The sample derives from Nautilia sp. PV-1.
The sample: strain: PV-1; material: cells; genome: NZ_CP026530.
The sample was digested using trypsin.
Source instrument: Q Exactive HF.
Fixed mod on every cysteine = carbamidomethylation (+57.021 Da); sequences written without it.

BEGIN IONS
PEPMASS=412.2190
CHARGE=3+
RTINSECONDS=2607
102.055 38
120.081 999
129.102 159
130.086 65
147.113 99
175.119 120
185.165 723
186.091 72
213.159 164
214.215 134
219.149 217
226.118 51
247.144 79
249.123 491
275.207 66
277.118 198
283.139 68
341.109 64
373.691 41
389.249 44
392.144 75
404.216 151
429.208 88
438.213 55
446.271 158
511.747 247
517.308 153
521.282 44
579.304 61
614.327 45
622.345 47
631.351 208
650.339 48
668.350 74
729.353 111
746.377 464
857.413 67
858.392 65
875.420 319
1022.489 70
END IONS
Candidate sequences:
* IVFEDNAGNKK (confidence 99%)
Formula: C54H87N15O18; Calculated mass: 1233.6354 Da; Error: -0.1 ppm; Bond coverage: 9 of 10; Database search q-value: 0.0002; Source protein: Isocitrate dehydrogenase [NADP] (NAMH_1235, B9L5J0); Observed mass: 1233.635 Da; Residues whose order the peaks leave open: I1-V2
Explained peaks: imm(F) (120.081), a2 (185.165), int FE-28 (249.123), y7 (746.377), y8 (875.420), y9^2+ (511.747), int VF-28 (219.149), y6 (631.351), int FE (277.118), b2 (213.159), y1-18 (129.102), y4 (446.271), y5 (517.308), y7-17 (729.353), y1 (147.113), y8-18^2+ (429.208), int VF (247.144), int FED (392.144), y9 (1022.489), y8-18 (857.413), y2 (275.207), y1-17 (130.086), y8-17 (858.392), y8^2+ (438.213), y6-17 (614.327), y3 (389.249), y7^2+ (373.691), imm(E) (102.055)